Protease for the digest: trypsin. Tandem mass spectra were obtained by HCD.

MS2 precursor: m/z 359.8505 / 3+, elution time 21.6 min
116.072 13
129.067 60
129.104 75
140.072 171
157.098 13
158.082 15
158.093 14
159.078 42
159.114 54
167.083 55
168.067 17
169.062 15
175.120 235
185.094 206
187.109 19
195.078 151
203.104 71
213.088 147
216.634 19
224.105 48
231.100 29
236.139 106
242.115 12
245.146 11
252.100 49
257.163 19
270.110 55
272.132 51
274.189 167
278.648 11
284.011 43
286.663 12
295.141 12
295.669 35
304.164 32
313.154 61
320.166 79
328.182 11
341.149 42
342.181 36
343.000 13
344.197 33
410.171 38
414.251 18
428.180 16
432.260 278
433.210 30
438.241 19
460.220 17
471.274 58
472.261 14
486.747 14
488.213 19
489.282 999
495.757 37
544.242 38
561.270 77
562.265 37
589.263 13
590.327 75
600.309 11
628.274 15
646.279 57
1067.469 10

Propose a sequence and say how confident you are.
SDRETGASVR, 0.99

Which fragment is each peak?
129.067 [internal-GA], 158.093 [y1-NH3], 159.078 [internal-TG], 159.114 [internal-SV-CO], 175.120 [y1], 187.109 [internal-SV], 203.104 [internal-ET-CO], 213.088 [internal-ET-H2O], 216.634 [y4++], 231.100 [internal-ET], 236.139 [y5-H2O++], 245.146 [y5++], 257.163 [y2-NH3], 274.189 [y2], 286.663 [y6-H2O++], 295.669 [y6++], 344.197 [y3-NH3], 414.251 [y4-H2O], 432.260 [y4], 438.241 [y8++], 460.220 [a4], 471.274 [y5-H2O], 486.747 [y9-H2O++], 488.213 [b4], 489.282 [y5], 495.757 [y9++], 561.270 [a5], 589.263 [b5], 590.327 [y6], 628.274 [b6-H2O], 646.279 [b6]